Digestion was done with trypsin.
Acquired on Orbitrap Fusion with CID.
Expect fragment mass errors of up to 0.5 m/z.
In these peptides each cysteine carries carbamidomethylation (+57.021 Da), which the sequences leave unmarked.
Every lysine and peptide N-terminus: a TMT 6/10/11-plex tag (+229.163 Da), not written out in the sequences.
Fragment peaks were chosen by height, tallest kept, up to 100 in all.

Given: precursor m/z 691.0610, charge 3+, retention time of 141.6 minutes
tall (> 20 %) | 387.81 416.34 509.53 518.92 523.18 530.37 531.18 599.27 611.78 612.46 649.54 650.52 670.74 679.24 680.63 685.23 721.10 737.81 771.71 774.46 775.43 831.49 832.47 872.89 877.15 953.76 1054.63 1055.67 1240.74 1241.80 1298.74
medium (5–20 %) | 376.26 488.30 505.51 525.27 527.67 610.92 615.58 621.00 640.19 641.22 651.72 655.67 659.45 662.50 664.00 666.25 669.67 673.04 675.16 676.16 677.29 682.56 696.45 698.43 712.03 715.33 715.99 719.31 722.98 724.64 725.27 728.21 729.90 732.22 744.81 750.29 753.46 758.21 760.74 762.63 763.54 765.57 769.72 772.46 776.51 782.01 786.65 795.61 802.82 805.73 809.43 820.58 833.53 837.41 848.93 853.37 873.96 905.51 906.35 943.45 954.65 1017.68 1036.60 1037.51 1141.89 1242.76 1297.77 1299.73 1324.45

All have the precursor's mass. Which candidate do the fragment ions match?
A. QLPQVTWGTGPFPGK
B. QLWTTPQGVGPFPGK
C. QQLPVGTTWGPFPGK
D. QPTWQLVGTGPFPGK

Option: C; peptide: QQLPVGTTWGPFPGK. Matched b and y ion counts: 11 for A, 11 for B, 16 for C and 11 for D.

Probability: 0.99
Fragment ions:
mz,ion
376.26,y1
387.81,y5++
509.53,y7++
530.37,y3
531.18,y3 13C
599.27,b3
611.78,b9-H2O++
621.00,b9++
649.54,b10++
659.45,y4-H2O
696.45,b4
771.71,b12++
774.46,y5
831.49,y6
832.47,y6 13C
1036.60,b8-H2O
1037.51,b8-H2O 13C
1054.63,b8
1240.74,b9
1297.77,b10